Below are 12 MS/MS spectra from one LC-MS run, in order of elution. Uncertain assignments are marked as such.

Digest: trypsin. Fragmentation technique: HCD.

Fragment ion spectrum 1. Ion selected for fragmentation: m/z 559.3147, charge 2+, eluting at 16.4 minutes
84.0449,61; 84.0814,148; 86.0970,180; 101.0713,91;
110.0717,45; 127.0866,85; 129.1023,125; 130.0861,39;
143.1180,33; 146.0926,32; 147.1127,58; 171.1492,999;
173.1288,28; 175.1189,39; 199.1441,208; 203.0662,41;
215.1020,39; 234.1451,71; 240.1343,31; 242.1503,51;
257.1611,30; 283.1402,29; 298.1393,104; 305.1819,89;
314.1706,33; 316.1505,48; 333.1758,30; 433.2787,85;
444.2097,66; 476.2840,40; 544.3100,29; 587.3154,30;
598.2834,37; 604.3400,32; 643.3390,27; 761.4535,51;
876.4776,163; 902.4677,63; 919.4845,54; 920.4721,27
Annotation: immonium Q-17 (84.0449) | immonium K-17 (84.0814) | immonium L/I (86.0970) | immonium Q (101.0713) | y1-18 (129.1023) | y1-17 (130.0861) | y1 (147.1127) | a2 (171.1492) | b2 (199.1441) | internal-DS (203.0662) | internal-VD (215.1020) | y2 (234.1451) | internal-LQ (242.1503) | internal-DSL-18 (298.1393) | y3 (305.1819) | b3 (314.1706) | internal-DSL (316.1505) | internal-DSLQ (444.2097) | y4 (476.2840) | y5-17 (587.3154) | y5 (604.3400) | y8 (919.4845)
Peptide: VVDSLQK(carb)ASK, 0.50 / (carb)-VVDSLQKASK, 0.35

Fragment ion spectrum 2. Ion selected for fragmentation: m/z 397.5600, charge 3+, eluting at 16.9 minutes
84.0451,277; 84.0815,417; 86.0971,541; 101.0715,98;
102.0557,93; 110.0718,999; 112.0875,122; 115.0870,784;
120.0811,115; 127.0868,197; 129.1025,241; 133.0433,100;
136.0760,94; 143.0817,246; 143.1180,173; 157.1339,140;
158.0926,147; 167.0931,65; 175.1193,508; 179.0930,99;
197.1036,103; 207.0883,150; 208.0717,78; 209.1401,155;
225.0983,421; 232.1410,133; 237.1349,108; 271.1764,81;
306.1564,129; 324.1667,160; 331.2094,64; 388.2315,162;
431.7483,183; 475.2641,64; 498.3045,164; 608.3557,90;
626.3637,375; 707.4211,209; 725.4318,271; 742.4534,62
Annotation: immonium Q-17 (84.0451) | immonium L/I (86.0971) | immonium Q (101.0715) | immonium H (110.0718) | immonium R-17 (112.0875) | a2 (115.0870) | b2 (143.0817) | y1-17 (158.0926) | y1 (175.1193) | internal-SH-28 (197.1036) | internal-SH-18 (207.0883) | internal-HV-28 (209.1401) | internal-SH (225.0983) | internal-HV (237.1349) | y2-17 (271.1764) | internal-VSH-18 (306.1564) | internal-VSH (324.1667) | y7^2 (431.7483) | y8^2 (475.2641) | y4 (498.3045) | y5 (626.3637) | y6 (725.4318)
Peptide: AAVSHVQQ(-nh3)VLR, 0.55 / AAVSHVQ(-nh3)QVLR, 0.15

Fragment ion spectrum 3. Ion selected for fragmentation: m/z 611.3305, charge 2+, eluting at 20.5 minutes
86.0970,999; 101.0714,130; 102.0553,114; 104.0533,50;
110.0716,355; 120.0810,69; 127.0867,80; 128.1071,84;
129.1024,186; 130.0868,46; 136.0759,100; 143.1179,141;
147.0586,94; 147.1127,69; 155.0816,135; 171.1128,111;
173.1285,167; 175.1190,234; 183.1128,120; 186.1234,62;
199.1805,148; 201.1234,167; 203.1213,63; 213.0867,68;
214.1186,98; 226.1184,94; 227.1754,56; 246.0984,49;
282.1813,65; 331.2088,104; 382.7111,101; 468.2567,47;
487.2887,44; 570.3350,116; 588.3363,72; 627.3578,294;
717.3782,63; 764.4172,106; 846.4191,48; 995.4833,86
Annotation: immonium L/I (86.0970) | immonium H (110.0716) | internal-GP-28 (127.0867) | internal-LG-28 (143.1179) | internal-GP (155.0816) | internal-LG (171.1128) | y1 (175.1190) | a2 (199.1805) | b2 (227.1754) | internal-PLA (282.1813) | y7^2 (382.7111) | y5 (570.3350) | y6 (627.3578) | y7 (764.4172) | y9 (995.4833)
Peptide: LLGC(pam)HGPLANR, 0.75

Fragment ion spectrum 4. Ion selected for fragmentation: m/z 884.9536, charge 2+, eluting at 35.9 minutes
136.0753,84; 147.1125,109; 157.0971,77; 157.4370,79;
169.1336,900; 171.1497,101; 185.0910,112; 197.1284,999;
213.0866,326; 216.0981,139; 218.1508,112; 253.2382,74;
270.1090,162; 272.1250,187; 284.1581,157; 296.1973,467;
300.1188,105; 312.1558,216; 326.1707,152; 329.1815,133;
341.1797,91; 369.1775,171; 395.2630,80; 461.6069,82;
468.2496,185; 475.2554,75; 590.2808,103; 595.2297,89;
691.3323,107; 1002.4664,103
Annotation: y1 (147.1125) | b2 (157.0971) | y2 (218.1508) | internal-GDP (270.1090) | b3 (272.1250) | internal-PVV (296.1973) | internal-SPD (300.1188) | internal-DPV (312.1558) | y3-17 (329.1815) | b4 (369.1775) | b5 (468.2496) | y4 (475.2554) | y5 (590.2808) | y6 (691.3323) | y9 (1002.4664)
Peptide: VGDPVVISPDVTN(deam)EQAK, 0.90 / VGDPVVISPDVTNEQ(deam)AK, 0.10
Molecular formula: C76H125N19O29; Residues whose order the peaks leave open: V1-G2, V6-S8, P9-V11, E14-Q15

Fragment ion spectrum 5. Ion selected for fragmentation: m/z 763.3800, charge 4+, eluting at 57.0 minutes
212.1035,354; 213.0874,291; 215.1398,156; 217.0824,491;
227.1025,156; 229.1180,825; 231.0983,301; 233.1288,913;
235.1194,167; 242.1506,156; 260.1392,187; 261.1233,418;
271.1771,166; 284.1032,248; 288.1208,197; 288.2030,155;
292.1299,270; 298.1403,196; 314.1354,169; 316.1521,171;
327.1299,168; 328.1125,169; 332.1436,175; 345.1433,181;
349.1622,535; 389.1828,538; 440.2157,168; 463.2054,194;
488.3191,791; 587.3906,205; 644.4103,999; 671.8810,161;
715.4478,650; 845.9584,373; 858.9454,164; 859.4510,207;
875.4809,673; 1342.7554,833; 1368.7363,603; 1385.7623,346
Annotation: none made
Peptide: none found

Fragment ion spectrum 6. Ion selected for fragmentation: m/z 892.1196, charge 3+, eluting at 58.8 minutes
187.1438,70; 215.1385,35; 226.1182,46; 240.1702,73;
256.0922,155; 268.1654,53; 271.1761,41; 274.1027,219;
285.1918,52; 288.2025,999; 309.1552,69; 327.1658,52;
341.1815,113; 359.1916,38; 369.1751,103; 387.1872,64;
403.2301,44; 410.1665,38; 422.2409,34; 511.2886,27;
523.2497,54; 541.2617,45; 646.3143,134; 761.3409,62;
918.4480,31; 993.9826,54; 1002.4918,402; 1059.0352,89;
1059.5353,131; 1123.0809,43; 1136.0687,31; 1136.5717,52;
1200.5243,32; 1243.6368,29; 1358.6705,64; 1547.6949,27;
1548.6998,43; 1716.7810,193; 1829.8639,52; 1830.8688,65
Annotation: internal-TI-28 (187.1438) | internal-TI (215.1385) | internal-PAG (226.1182) | b3-18 (256.0922) | y2-17 (271.1761) | b3 (274.1027) | internal-IK(carb) (285.1918) | y2 (288.2025) | internal-PAGT (327.1658) | a4 (359.1916) | b4-18 (369.1751) | b4 (387.1872) | y3 (403.2301) | internal-PAGTIA (511.2886) | b5-17 (541.2617) | y5 (646.3143) | y6 (761.3409) | y16^2 (918.4480) | y18-17^2 (993.9826) | y18^2 (1002.4918) | y19^2 (1059.0352) | y19^2 M+1 (1059.5353) | y20-17^2 (1136.0687) | b21^2 (1136.5717) | y10-17 (1200.5243) | y13-17 (1547.6949) | y13-17 M+1 (1548.6998)
Peptide: GDTIK(carb)LPAGTIAYLANRDDNEDLR, 0.40

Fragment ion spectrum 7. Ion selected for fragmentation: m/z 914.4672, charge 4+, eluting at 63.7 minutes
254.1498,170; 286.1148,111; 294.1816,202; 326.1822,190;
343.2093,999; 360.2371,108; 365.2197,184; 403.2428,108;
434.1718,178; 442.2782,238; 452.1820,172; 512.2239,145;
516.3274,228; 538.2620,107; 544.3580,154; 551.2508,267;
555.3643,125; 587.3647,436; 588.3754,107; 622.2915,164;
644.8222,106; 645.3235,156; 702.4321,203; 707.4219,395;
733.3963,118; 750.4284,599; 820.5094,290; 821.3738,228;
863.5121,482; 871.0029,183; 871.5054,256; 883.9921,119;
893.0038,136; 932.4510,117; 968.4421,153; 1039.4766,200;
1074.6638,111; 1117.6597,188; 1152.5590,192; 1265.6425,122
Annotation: b3-18 (254.1498) | y3 (403.2428) | internal-PHYN (512.2239) | y4 (516.3274) | b5 (538.2620) | y5 (587.3647) | y6-17 (733.3963) | y6 (750.4284) | y7 (863.5121)
Peptide: LSAEHGSLHKNTM(ox)FVPHYNLNANSIIYALK(carb)GR, 0.35

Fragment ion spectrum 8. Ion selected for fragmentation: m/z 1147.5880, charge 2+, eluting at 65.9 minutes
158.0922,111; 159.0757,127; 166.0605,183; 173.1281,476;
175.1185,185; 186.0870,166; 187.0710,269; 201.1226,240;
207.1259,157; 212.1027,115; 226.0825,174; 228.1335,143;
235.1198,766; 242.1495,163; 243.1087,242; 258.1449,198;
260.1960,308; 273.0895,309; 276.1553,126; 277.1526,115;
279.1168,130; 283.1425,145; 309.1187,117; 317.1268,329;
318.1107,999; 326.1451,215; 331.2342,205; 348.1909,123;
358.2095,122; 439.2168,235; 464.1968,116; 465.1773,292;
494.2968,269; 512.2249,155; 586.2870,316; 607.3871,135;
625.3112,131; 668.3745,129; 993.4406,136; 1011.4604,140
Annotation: a2 (158.0922) | b2 (186.0870) | y2 (260.1960) | b3 (317.1268) | y3 (331.2342) | b4 (464.1968) | y4 (494.2968) | y5 (607.3871)
Peptide: NAMFVPHYN(deam)LNANSIIYALK, 0.20 / NAMFVPHYNLN(deam)ANSIIYALK, 0.15 / NAMFVPHYNLNAN(deam)SIIYALK, 0.15 / N(deam)AMFVPHYNLNANSIIYALK, 0.10

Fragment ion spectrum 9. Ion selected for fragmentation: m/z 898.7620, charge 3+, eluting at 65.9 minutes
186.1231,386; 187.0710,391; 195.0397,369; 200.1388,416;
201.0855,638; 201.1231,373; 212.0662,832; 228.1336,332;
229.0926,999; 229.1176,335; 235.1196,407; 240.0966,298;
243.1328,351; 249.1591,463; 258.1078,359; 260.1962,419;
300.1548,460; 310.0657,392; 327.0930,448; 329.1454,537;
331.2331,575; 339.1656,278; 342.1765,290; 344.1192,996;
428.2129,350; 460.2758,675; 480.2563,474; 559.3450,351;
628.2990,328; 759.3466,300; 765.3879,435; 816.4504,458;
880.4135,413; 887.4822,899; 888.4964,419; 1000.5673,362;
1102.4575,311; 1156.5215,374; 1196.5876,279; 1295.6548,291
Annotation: internal-EG (187.0710) | internal-QV-28 (200.1388) | internal-AE (201.0855) | internal-DL-28 (201.1231) | b2-17 (212.0662) | internal-QV (228.1336) | b2 (229.0926) | internal-DL (229.1176) | internal-EQ-18 (240.0966) | internal-LE (243.1328) | internal-EQ (258.1078) | y2 (260.1962) | internal-IEG (300.1548) | b3-17 (327.0930) | internal-AEQ (329.1454) | y3 (331.2331) | b3 (344.1192) | internal-AEQV (428.2129) | y4 (460.2758) | y5 (559.3450) | y7 (816.4504) | y8 (887.4822) | y9 (1000.5673) | b9 (1102.4575)
Peptide: NNDLEMTHFIEGEYLAEQVEAIK selected as M+1, 0.90
Molecular formula: C118H181N29O41S; Residues whose order the peaks leave open: L4-F9, I10-Y14, E17-Q18, I22-K23

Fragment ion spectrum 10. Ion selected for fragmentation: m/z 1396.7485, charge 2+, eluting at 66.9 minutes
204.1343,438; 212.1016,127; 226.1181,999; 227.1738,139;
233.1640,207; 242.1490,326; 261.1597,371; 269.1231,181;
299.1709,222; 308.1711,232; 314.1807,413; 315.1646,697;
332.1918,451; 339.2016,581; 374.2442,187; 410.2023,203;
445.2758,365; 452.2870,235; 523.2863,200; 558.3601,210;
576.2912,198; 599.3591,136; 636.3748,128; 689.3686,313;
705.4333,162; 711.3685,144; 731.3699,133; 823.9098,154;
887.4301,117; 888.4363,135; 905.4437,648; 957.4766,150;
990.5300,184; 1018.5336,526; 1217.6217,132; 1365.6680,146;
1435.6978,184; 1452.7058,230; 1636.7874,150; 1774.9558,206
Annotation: y2 (204.1343) | internal-PN (212.1016) | internal-PQ (226.1181) | internal-LI (227.1738) | internal-IF-28 (233.1640) | internal-QL (242.1490) | internal-IF (261.1597) | internal-PNG (269.1231) | internal-IQG (299.1709) | internal-LH(cam) (308.1711) | y3-18 (314.1807) | y3-17 (315.1646) | y3 (332.1918) | internal-PQL (339.2016) | internal-LIF (374.2442) | internal-PSPQ (410.2023) | y4 (445.2758) | internal-PQLI (452.2870) | internal-PSPQL (523.2863) | y5 (558.3601) | internal-PNGLH(cam) (576.2912) | internal-PNGLH(cam)L (689.3686) | y6 (705.4333) | b7 (711.3685) | b8-18 (887.4301) | b8 (905.4437) | a9 (990.5300) | b9 (1018.5336) | b12 (1365.6680) | b13-17 (1435.6978) | b13 (1452.7058) | b15 (1636.7874) | y16 (1774.9558)
Peptide: TIDPNGLH(cam)LPSYSPSPQLIFIIQGK, 0.40

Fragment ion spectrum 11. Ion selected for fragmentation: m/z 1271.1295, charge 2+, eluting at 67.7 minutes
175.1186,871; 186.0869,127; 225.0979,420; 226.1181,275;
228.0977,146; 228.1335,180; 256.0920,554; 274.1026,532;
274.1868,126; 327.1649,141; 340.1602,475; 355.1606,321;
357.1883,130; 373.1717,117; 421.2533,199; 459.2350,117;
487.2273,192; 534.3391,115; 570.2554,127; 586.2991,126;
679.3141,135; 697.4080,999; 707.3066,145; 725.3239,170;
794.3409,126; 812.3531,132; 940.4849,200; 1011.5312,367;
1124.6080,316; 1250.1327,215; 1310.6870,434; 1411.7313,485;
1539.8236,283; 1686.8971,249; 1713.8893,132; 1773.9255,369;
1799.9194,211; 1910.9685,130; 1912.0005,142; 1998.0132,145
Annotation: none made
Peptide: unknown

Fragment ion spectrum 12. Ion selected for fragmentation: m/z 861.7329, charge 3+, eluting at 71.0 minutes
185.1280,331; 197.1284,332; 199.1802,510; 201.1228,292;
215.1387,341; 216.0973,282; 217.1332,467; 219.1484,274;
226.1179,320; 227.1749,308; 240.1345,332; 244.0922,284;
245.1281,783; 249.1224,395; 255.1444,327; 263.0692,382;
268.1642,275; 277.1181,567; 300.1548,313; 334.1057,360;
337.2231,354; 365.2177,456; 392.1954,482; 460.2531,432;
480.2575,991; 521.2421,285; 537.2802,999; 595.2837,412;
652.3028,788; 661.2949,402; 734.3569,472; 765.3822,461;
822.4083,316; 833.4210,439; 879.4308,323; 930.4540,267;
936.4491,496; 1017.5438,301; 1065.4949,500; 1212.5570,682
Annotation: b2 (185.1280) | b3 (300.1548) | internal-ADM(ox) (334.1057) | y3-17 (392.1954) | y4 (480.2575) | internal-PFFE (521.2421) | y5 (652.3028) | y6 (765.3822) | y7 (822.4083) | y8 (936.4491) | y9 (1065.4949) | y10 (1212.5570)
Peptide: IADM(ox)FPFFEGTVFENGID(cam)AAYR, 0.35